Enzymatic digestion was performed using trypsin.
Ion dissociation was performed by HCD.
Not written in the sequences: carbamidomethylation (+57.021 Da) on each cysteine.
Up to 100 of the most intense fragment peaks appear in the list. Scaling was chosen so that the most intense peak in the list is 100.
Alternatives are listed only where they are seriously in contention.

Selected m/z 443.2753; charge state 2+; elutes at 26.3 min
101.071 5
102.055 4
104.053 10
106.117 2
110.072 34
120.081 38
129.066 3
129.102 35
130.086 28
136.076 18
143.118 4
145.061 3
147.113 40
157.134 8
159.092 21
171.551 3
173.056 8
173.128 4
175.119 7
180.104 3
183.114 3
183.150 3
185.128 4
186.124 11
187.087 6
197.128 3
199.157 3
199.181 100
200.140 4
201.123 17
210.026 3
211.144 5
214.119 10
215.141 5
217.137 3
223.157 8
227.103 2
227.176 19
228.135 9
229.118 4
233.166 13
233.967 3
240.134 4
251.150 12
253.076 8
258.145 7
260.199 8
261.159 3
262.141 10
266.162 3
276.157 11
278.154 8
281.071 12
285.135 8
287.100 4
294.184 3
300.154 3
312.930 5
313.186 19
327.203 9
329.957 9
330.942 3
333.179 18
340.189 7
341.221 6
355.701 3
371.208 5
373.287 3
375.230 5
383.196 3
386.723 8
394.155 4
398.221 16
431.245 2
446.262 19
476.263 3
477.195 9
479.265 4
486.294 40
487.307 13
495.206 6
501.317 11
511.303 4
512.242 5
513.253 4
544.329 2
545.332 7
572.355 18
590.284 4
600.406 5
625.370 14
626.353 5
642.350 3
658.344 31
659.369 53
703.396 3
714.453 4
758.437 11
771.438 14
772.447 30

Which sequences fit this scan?
LLNVIGEK
Certainty: very strong, 99%

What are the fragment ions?
- 102.055: Imm-E
- 129.102: y(1)-H2O
- 130.086: y(1)-NH3
- 147.113: y(1)
- 199.181: a(2)
- 227.176: b(2)
- 258.145: y(2)-H2O
- 276.157: y(2)
- 300.154: int(IGE)
- 327.203: int(LNV)
- 333.179: y(3)
- 341.221: b(3)
- 446.262: y(4)
- 545.332: y(5)
- 642.350: y(6)-NH3
- 659.369: y(6)

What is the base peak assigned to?
The peak at m/z 199.181 comes from a(2), that is, the first 2 residues (LL), charge 1+, minus CO.

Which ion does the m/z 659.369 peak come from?
Peak m/z 659.369 -> y(6): the last 6 residues (NVIGEK), charge 1+.

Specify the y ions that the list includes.
y1, y2, y3, y4, y5 and y6.

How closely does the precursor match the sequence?
Referenced to the computed m/z of 443.2738, the error is +3.3 ppm.